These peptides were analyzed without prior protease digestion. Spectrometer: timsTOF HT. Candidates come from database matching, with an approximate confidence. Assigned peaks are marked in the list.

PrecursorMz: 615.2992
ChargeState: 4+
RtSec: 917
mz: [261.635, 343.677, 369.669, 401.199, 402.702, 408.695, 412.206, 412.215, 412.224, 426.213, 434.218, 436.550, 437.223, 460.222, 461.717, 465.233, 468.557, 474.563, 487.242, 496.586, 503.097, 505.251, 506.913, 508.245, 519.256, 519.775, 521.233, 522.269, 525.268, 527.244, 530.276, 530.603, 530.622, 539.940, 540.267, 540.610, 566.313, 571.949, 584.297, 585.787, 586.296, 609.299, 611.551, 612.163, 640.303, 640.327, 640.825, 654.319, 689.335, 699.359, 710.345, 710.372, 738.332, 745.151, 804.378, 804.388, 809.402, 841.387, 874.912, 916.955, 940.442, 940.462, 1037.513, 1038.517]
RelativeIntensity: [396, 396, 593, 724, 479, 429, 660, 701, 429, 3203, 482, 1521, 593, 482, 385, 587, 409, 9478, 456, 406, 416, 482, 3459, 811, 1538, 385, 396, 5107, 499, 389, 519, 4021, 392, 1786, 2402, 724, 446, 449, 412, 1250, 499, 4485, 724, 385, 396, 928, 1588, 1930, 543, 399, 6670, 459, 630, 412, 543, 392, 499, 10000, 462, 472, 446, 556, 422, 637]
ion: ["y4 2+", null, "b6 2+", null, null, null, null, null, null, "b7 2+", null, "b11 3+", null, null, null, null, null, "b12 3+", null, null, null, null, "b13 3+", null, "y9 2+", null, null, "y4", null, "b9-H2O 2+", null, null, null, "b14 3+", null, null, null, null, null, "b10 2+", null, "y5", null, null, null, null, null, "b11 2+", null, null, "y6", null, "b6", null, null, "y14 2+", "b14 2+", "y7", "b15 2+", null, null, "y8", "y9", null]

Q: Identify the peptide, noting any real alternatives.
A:
1. GYHKDHLYGVHNPVMTSPSRY | firm

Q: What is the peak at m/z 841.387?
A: m/z 841.387 is identified as y7, representing the last 7 residues (MTSPSRY), charge 1+.

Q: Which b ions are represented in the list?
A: b6, b7, b10, b11, b12, b13, b14 and b15.

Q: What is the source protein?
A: Prominin-1 (Prom1, O54990), residues 847 to 867.

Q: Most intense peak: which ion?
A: The identity of the m/z 841.387 peak is y7: the last 7 residues (MTSPSRY), charge 1+.